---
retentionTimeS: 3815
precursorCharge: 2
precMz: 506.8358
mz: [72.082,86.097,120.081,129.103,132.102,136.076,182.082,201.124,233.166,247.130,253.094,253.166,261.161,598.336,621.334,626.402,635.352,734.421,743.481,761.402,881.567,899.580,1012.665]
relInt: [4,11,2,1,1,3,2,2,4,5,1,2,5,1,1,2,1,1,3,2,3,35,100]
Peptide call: LRSGVIVRL (prob. 0.95)
Mods: none
Theoretical neutral mass: 1011.6553 Da
Error: +1.7 ppm
Matched intensity: 83%
Source protein: Nuclear pore complex protein Nup205 (NUP205, Q92621)
Order taken from the database: S3-I6, V7-R8
Labelled peaks:
1012.67  prec
899.58  y8
86.10  immonium L/I
72.08  immonium V
881.57  b8
743.48  y7
626.40  b6
253.17  b2-17
132.10  y1

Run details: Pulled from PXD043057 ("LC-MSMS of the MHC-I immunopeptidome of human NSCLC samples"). Species of origin: Homo sapiens. Sample details: material: lung tumor tissue; clinical group: non-small cell lung carcinoma; extract: MHC class I immunoprecipitation (W6/32), eluted peptides. Keep in mind that nobody digested this sample with a protease before measuring it. The peptides were measured on orbitrap.